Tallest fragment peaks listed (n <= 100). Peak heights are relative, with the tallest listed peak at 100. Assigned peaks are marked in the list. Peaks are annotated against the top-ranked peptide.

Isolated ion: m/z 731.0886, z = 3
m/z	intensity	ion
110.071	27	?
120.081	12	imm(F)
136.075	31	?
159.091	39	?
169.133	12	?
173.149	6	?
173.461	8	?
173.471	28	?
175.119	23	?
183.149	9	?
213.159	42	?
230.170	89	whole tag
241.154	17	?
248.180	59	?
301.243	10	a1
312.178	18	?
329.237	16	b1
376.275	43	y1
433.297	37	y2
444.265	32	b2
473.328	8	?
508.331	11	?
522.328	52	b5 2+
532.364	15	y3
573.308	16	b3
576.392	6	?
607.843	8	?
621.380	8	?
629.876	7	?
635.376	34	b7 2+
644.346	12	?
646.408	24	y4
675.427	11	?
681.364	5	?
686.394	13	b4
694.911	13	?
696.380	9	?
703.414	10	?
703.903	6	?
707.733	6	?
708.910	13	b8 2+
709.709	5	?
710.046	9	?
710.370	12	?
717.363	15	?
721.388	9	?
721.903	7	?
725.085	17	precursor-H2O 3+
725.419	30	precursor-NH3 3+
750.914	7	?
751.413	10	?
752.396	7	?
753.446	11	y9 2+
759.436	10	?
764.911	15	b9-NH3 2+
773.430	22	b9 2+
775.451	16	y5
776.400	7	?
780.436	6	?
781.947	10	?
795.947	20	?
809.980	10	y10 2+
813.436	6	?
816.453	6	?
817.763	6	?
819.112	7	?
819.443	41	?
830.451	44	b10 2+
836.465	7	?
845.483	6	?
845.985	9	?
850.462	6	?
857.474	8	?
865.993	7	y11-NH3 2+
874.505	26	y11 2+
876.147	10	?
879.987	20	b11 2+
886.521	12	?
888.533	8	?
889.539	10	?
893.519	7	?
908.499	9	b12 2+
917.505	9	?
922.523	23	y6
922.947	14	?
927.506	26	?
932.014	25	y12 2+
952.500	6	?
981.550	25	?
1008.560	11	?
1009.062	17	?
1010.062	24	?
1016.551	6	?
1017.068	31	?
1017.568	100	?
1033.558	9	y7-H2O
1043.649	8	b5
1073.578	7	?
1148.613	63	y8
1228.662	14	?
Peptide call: (+229.16)-VDELK(+229.16)PEFQ(+0.98)NVGK(+229.16) [very strong, 98%]
Mods: a TMT 6/10/11-plex tag on the N-terminus, a TMT 6/10/11-plex tag on K5, deamidation on Q9 and a TMT 6/10/11-plex tag on K13 | Calculated monoisotopic mass: 2190.2505 Da | Precursor error: -3.0 ppm | Matched intensity: 43% | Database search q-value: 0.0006 | Source protein: Putative guanine nucleotide-binding protein (CTHT_0047160, G0S9U0) | Species: Chaetomium thermophilum | Measured neutral mass: 2190.244 Da | Residues whose order the peaks leave open: P6-E7

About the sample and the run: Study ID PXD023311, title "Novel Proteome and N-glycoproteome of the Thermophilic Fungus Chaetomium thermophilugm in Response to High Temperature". Sample: Thermochaetoides thermophila. Sample conditions: strain: CGMCC 3.17990; material: mycelium; medium: CCM medium; time: 3 days growth; temperature: 30, 50 and 55 °C mixed in one TMT set; fraction: 16. Protein cleavage by trypsin. The mass spectrometer used was Q Exactive Plus, with HCD as the fragmentation method.